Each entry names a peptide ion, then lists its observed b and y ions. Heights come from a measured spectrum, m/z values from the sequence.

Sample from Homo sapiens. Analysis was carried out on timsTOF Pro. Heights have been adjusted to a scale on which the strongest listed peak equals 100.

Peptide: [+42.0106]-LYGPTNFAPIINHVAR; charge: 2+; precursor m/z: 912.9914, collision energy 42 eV
246.156	45	y2
376.187	44	b3
482.283	8	y4
596.326	8	y5
688.330	56	b6
835.398	16	b7
906.436	49	b8
919.547	25	y8
990.584	8	y9
1137.653	100	y10
1251.696	17	y11

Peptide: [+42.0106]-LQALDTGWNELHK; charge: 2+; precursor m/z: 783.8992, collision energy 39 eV
284.160	59	b2
284.172	36	y2
355.198	100	b3
397.256	42	y3
468.282	82	b4
526.298	9	y4
583.309	27	b5
640.341	85	y5
684.356	70	b6
741.378	34	b7
826.421	66	y6
883.442	8	y7
927.457	21	b8
984.490	44	y8
1099.517	100	y9
1212.601	34	y10
1283.627	40	b11
1283.638	52	y11
1411.696	8	y12
1420.686	28	b12

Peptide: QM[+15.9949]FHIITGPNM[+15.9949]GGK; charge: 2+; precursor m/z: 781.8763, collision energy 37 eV
276.101	63	b2
408.191	70	y4
423.170	33	b3
522.234	59	y5
560.229	100	b4
619.287	95	y6
673.313	36	b5
676.308	77	y7
777.356	67	y8
786.397	51	b6
890.440	59	y9